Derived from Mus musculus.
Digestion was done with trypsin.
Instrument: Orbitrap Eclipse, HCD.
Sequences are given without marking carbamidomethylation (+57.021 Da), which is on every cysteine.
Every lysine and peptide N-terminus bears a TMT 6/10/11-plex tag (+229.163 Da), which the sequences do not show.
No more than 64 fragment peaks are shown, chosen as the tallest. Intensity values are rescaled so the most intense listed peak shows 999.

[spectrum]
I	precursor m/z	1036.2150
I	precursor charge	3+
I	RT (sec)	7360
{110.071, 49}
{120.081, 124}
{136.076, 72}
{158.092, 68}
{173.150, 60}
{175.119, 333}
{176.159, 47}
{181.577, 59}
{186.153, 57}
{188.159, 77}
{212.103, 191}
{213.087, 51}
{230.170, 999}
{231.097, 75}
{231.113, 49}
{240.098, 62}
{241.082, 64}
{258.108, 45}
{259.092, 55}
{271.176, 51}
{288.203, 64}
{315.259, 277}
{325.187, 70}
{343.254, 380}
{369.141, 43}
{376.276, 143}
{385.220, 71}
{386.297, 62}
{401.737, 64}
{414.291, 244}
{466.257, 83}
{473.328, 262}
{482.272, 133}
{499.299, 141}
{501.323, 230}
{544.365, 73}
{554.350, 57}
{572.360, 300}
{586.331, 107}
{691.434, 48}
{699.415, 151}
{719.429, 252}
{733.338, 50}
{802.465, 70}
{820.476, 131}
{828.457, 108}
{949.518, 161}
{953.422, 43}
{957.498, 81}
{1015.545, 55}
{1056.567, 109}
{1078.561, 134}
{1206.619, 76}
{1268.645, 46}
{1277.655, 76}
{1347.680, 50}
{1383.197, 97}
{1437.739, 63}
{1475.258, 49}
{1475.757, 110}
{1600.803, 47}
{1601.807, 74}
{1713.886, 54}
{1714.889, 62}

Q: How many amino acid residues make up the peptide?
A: 25 residues in total.

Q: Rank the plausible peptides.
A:
* LASAFTEEQAVLYNQRVEEISPNIR 99%

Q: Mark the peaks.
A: imm F (120.08); imm Y (136.08); y1-NH3 (158.09); y1 (175.12); internal PN (212.10); internal TE-H2O (213.09); cleaved tag (230.17); internal TE (231.10); internal EQ-H2O (240.10); internal EE-H2O (241.08); internal EQ (258.11); internal EE (259.09); y2-NH3 (271.18); y2 (288.20); a1 (315.26); internal PNI (325.19); b1 (343.25); y3-NH3 (385.22); a2 (386.30); b2 (414.29); a3 (473.33); y4-NH3 (482.27); y4 (499.30); b3 (501.32); a4 (544.37); b4-H2O (554.35); b4 (572.36); y5 (586.33); a5 (691.43); y6 (699.42); b5 (719.43); b6-H2O (802.47); b6 (820.48); y7 (828.46); b7 (949.52); y8 (957.50); y9 (1056.57); b8 (1078.56); b9 (1206.62); b10 (1277.66); y12-NH3 (1437.74); y13-NH3 (1600.80); y13-NH3 iso1 (1601.81); y14-NH3 (1713.89); y14-NH3 iso1 (1714.89)

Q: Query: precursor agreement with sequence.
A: The mass error is -2.1 ppm, as the calculated m/z is 1036.2172.